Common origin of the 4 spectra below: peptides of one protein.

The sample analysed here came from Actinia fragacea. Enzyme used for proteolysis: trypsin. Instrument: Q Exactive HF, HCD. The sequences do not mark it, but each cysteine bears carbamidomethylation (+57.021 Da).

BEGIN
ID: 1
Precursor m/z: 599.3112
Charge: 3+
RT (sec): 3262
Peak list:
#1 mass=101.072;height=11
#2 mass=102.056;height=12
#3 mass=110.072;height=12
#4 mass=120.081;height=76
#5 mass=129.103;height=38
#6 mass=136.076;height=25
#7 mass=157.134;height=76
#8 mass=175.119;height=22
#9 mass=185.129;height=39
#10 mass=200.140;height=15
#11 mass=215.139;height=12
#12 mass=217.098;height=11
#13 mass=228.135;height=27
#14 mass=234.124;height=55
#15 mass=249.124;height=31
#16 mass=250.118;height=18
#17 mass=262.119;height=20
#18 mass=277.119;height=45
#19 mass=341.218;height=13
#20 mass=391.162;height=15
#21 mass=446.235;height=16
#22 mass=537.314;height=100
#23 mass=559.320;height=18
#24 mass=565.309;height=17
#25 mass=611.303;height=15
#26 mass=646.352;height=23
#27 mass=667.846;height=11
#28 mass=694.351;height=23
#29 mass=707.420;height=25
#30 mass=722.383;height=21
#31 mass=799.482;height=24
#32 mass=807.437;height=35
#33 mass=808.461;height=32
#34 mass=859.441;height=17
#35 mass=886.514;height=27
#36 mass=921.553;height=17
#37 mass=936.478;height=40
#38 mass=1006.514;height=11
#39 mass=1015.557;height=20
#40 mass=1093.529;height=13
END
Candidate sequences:
1. ALNYLSQFHYISPSR | 99%
Fragment ions: {"immonium F": 120.081, "a2+": 157.134, "b2+": 185.129, "immonium Y": 136.076, "y1+": 175.119, "y6+": 722.383, "y5+": 559.320, "y7+": 859.441, "y4+": 446.235, "y10++": 611.303, "immonium H": 110.072, "y11++": 667.846, "immonium Q": 101.072, "y8+": 1006.514}

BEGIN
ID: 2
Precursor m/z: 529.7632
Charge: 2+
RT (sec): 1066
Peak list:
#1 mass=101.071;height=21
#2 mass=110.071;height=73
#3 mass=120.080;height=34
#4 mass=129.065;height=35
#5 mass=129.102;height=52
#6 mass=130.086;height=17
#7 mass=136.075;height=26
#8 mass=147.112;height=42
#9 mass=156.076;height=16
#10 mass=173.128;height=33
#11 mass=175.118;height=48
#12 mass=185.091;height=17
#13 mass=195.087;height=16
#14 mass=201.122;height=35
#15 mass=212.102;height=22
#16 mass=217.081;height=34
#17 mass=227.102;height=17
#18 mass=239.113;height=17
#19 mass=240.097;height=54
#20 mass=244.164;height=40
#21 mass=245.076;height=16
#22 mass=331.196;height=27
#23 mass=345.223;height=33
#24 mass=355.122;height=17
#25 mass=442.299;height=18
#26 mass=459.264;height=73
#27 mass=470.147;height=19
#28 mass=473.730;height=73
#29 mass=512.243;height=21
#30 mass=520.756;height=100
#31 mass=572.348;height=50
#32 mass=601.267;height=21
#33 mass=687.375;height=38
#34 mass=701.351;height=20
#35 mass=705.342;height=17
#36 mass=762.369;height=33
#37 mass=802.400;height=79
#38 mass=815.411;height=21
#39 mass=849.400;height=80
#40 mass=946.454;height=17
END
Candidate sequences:
1. QQDDINGIR | 99%
Fragment ions: {"precursor-H2O++": 520.756, "y7+": 802.400, "y4+": 459.264, "b2-NH3+": 240.097, "y5+": 572.348, "y1+": 175.118, "y6+": 687.375, "y3+": 345.223, "a1+": 101.071, "b4-NH3+": 470.147, "b3-NH3+": 355.122, "b2-H2O+": 239.113}

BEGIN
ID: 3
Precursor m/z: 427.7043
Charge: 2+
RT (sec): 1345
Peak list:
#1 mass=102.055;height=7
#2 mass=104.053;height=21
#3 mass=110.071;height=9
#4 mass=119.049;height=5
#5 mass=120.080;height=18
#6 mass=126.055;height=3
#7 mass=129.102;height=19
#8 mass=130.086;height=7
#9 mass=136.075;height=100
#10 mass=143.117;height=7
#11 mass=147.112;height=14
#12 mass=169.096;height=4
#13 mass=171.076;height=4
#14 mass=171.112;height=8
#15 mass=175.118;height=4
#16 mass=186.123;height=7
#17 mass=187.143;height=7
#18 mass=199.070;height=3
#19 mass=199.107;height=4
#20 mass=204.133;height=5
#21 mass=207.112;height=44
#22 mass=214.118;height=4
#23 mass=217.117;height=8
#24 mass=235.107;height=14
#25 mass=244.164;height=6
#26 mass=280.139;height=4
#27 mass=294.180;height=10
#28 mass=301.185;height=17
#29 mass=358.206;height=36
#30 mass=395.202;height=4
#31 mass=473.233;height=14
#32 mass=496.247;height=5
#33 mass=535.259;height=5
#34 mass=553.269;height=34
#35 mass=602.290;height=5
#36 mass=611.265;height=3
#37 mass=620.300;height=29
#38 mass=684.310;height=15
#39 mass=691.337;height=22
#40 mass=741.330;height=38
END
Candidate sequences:
1. YAFDGPGK | 99%
Fragment ions: {"immonium Y": 136.075, "a2+": 207.112, "y4+": 358.206, "y6+": 620.300, "y7+": 691.337, "y1-H2O+": 129.102, "immonium F": 120.080, "y3+": 301.185, "y1+": 147.112, "y5+": 473.233, "b2+": 235.107, "y1-NH3+": 130.086, "y2-H2O+": 186.123, "y6-H2O+": 602.290, "y2+": 204.133}

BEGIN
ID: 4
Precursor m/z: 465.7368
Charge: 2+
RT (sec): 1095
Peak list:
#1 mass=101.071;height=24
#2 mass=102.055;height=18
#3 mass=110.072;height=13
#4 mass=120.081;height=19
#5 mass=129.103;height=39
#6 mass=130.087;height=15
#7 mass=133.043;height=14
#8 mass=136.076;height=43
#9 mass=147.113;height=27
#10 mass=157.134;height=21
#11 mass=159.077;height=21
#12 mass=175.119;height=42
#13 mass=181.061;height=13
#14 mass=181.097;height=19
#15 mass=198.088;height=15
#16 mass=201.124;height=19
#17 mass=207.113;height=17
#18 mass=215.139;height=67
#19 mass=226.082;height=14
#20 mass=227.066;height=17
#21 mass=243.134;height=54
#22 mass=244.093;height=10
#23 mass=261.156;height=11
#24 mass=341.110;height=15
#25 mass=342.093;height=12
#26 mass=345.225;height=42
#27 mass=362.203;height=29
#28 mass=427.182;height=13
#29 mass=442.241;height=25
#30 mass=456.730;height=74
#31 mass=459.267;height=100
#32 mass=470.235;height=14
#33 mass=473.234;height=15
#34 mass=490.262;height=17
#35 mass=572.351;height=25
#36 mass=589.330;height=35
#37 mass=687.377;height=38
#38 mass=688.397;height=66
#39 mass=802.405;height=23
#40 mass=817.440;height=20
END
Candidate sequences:
1. QDDINGIR | 99%
Fragment ions: {"y4+": 459.267, "precursor-H2O++": 456.730, "y3+": 345.225, "y1+": 175.119, "y6+": 687.377, "y5+": 572.351, "y4-NH3+": 442.241, "a1+": 101.071, "y7+": 802.405, "b2-NH3+": 227.066, "b3-H2O+": 341.110, "b2-H2O+": 226.082, "b3-NH3+": 342.093, "b2+": 244.093}

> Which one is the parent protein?
Hatching enzyme-like (LOC116291179, A0A6P8HNG7, Actinia tenebrosa).

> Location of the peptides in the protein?
ALNYLSQFHYISPSR (25-39), YAFDGPGK (167-174), QQDDINGIR (243-251), QDDINGIR (244-251).

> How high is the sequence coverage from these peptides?
11% of the protein: 32 of 301 residues.